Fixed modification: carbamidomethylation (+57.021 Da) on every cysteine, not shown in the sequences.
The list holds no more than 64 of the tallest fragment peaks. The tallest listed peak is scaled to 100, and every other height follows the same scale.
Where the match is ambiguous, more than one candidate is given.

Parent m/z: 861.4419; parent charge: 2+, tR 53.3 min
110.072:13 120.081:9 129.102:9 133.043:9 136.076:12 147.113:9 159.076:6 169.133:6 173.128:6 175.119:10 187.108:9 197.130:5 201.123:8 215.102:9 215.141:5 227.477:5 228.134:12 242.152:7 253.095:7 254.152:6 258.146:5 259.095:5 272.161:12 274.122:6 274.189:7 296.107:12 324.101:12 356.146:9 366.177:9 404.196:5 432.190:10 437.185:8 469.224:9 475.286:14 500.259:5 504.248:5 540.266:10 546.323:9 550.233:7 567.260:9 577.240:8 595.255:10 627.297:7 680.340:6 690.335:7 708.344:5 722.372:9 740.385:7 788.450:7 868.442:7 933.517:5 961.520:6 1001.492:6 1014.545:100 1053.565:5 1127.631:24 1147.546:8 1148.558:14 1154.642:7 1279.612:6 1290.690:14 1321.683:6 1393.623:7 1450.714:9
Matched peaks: y1 (147.113) | y4 (475.286) | y5 (546.323) | y7 (788.450) | y9 (1014.545) | y10 (1127.631) | y11 (1290.690) | y12 (1450.714) | b2 (159.076) | b3 (272.161) | b4 (432.190) | b5 (595.255) | y1-18 (129.102) | y2-17 (258.146) | b3-18 (254.152) | b5-18 (577.240) | a4 (404.196) | a5 (567.260) | internal SL-28 (173.128) | internal SL (201.123) | internal LC (274.122) | internal CY-28 (296.107) | internal CY (324.101) | internal PEE (356.146) | internal LCY (437.185) | internal PEELA (540.266) | internal PEELAS (627.297) | C(cam) immonium (133.043) | Y immonium (136.076)
Likeliest peptide: TGLCYLPEELASLQK, probability 99%
PTMs: only the fixed ones | Molecular formula: C76H124N18O25S | Explained intensity: 59% | Cleavages seen: 9 of 14 | Taxon: Bos taurus

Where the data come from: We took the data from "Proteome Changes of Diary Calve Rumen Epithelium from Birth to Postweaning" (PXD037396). This one is from Bos taurus. The sample: strain: Holstein; material: rumen epithelium. The protease used was trypsin. These are HCD spectra acquired on Q Exactive HF.